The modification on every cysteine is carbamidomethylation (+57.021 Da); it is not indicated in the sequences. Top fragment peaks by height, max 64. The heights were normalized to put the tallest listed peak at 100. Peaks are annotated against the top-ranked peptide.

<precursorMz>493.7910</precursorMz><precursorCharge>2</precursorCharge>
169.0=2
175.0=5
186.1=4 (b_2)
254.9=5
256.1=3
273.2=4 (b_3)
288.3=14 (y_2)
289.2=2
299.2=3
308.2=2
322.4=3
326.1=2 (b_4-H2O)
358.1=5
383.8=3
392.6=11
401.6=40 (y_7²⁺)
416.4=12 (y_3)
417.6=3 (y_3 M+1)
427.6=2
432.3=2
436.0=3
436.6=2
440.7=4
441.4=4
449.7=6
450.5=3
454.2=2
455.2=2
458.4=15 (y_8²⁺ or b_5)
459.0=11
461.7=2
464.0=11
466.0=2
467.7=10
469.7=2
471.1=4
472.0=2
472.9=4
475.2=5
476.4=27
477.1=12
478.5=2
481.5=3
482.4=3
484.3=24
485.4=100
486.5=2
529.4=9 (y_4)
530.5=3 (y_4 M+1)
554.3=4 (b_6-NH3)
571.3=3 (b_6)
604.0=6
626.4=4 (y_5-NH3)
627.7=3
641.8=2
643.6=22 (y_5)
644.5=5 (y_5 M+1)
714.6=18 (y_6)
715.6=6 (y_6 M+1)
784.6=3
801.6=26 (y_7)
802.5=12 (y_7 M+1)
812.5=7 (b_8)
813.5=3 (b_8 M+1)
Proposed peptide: ANSANLKLR
Est. probability: 99%
Alternatives: -
Molecular formula: C41H75N15O13
Precursor error: +0.6 ppm
Cleavages seen: 7 of 8
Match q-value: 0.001

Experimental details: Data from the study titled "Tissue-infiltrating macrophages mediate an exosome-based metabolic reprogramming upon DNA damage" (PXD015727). Sample origin: Mus musculus. Sample conditions: run type: fraction series; material: bone marrow-derived macrophage conditioned medium; medium: serum-free medium; time: 24 hours culture; extract: SDS-PAGE gel slices, in-gel trypsin digest. Protease used: trypsin. Spectrometer: LTQ Orbitrap. MS2 resolution: low (0.5 m/z tolerance).